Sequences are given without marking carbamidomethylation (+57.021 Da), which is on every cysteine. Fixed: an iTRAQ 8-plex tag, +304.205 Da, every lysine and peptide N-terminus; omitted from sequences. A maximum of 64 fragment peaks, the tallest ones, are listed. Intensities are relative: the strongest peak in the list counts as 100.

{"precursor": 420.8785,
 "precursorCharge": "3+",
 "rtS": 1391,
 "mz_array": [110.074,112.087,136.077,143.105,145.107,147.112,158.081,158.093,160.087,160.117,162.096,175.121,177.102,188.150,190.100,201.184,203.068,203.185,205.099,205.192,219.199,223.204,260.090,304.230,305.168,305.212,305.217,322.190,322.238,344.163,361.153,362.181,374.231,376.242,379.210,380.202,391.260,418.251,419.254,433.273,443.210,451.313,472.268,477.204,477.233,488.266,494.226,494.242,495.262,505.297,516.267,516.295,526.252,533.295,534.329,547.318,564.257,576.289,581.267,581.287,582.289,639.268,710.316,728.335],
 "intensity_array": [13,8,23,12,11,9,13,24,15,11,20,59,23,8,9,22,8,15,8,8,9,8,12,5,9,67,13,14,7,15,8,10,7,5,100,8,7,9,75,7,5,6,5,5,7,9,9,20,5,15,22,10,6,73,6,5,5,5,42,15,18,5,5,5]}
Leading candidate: NNFSDGFR
Confidence: almost certain, 99%
Modifications: only the fixed ones
Precursor error: -5.1 ppm
Intensity explained: 59%
Backbone bonds with an ion: 7 of 7
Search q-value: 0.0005
Protein match: Phosphatidylinositol-3-phosphatase SAC1 (SACM1L, A0ABI8ALI2)
Position in protein: 484-491
Species: Felis catus
Marked peaks: 379.210 is y3, 419.254 is b1, 533.295 is b2, 305.212 is whole tag, 175.121 is y1, 581.267 is y5, 158.093 is y1-NH3, 177.102 is int. GF-CO, 516.267 is b2-NH3, 494.242 is y4, 505.297 is a2, 322.190 is y2, 260.090 is int. SDG, 362.181 is y3-NH3, 205.099 is int. GF, 203.068 is int. SD, 112.087 is immonium R-NH3, 391.260 is a1, 710.316 is y6-H2O, 728.335 is y6, 477.204 is y4-NH3

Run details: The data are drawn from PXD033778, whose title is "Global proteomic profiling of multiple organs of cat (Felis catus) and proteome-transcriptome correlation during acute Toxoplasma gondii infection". Origin (species): Felis catus. Experimental condition: time: 7 days post-infection. The digesting enzyme was trypsin. Recorded on TripleTOF 5600.